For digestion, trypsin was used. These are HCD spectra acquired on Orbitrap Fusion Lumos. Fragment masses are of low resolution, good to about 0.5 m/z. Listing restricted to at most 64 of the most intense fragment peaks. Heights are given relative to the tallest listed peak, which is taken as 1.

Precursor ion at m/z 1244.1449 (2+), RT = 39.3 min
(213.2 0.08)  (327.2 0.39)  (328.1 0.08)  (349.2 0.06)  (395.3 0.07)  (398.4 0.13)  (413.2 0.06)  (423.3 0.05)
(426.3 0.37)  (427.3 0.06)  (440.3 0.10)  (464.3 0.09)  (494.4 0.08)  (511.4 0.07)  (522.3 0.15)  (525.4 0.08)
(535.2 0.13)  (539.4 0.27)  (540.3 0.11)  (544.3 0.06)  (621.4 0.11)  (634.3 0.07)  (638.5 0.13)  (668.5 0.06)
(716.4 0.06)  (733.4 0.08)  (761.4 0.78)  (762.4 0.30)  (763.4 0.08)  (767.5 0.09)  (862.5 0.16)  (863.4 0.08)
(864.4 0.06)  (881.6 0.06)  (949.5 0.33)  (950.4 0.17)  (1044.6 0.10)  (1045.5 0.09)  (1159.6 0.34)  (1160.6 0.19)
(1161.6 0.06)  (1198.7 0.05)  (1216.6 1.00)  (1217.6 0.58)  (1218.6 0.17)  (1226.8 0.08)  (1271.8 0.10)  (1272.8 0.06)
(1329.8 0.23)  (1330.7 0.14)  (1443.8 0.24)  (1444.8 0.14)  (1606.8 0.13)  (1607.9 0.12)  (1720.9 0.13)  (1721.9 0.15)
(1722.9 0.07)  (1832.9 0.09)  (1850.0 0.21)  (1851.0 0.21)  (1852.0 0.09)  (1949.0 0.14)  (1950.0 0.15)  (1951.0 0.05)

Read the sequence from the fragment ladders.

Neutral precursor mass: 2486.275 Da, from m/z 1244.1449 at charge 2+.

The y-ion series, read from the C-terminus, with a start of 19.018 (water plus a proton):
y 349.2: +330.2 = an open gap
y 464.3: +115.1 = D
y 535.2: +70.9 = A
y 761.4: +226.2 = perhaps E + P, or L/I + L/I (order unknown)
y 862.5: +101.1 = T
y 949.5: +87.0 = S
y 1159.6: +210.1 = perhaps L/I + P (order unknown)
y 1216.6: +57.0 = G
y 1329.8: +113.2 = L/I
y 1443.8: +114.0 = N
y 1606.8: +163.0 = Y
y 1720.9: +114.1 = N
y 1850.0: +129.1 = E
y 1949.0: +99.0 = V
What remains between the final y ion and the whole peptide (MH+)? 538.3 = an open gap

b series, N-terminal residue first, counted from a proton (1.007):
b2 213.2: +212.2 = perhaps D + P, or L/I + V (order unknown)
b3 327.2: +114.0 = N
b4 426.3: +99.1 = V
b5 539.4: +113.1 = L/I
b6 638.5: +99.1 = V
b7 767.5: +129.0 = E
b8 881.6: +114.1 = N
b9 1044.6: +163.0 = Y
b11 1271.8: +227.2 = perhaps A + R, or K/Q + V, or L/I + N (order unknown)

These steps get as far as [gap 212.2]NVLVENYNLG[gap 210.1]ST[gap 226.2]AD[gap 330.2], leaving the gaps open. L is written for L/I.

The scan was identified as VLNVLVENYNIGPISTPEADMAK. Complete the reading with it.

- VL: calculated 212.152, observed 212.2
- PI: calculated 210.137, observed 210.1
- PE: calculated 226.095, observed 226.2
- MAK: calculated 330.173, observed 330.2
Whole peptide: calculated 2486.273 Da, measured 2486.275.

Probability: 0.99
Fragment annotation:
349.2,y3 +MAK
464.3,y4 +D
535.2,y5 +A
761.4,y7 +PE
862.5,y8 +T
949.5,y9 +S
1159.6,y11 +PI
1216.6,y12 +G
1329.8,y13 +I
1443.8,y14 +N
1606.8,y15 +Y
1720.9,y16 +N
1850.0,y17 +E
1949.0,y18 +V
213.2,b2 +VL
327.2,b3 +N
426.3,b4 +V
539.4,b5 +L
638.5,b6 +V
767.5,b7 +E
881.6,b8 +N
1044.6,b9 +Y
1271.8,b11 +NI
1198.7,y12-H2O
1832.9,y17-NH3
522.3,b5-NH3
621.4,b6-NH3
398.4,a4
511.4,a5
427.3,b4 iso1
540.3,b5 iso1
762.4,y7 iso1
863.4,y8 iso1
950.4,y9 iso1
1160.6,y11 iso1
1217.6,y12 iso1
1272.8,b11 iso1
1330.7,y13 iso1
1444.8,y14 iso1
1607.9,y15 iso1
1721.9,y16 iso1
1851.0,y17 iso1
1950.0,y18 iso1